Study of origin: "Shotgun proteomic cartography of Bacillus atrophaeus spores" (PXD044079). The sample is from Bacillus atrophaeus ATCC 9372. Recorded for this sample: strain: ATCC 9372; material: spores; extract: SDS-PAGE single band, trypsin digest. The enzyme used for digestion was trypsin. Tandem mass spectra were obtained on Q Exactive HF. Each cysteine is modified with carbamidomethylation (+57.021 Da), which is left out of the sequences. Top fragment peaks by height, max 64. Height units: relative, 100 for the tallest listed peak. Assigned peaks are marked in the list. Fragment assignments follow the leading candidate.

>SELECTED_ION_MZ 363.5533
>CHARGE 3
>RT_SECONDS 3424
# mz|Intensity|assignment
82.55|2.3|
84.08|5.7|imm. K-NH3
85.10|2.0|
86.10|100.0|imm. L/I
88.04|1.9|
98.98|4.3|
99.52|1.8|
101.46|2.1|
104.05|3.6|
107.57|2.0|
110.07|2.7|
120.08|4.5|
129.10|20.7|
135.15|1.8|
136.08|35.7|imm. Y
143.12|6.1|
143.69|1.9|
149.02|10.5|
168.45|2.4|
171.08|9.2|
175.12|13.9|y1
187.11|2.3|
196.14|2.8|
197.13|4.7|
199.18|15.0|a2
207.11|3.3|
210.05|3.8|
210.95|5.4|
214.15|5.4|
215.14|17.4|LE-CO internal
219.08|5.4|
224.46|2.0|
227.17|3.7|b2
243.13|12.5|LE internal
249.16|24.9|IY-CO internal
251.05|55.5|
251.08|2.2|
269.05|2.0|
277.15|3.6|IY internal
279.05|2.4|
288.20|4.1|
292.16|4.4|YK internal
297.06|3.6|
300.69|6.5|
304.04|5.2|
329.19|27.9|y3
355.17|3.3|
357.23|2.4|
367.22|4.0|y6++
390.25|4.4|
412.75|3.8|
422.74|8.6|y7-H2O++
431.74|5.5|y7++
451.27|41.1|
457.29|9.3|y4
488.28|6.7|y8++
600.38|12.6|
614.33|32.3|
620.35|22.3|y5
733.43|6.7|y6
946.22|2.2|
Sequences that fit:
1. LLEIYKPGR (confidence 99%)
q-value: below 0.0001; Source protein: Citrate synthase (BATR1942_02320, A0ABM5LU94); Residues: 292-300; Species: Bacillus atrophaeus; Order not shown by the fragments: P7-G8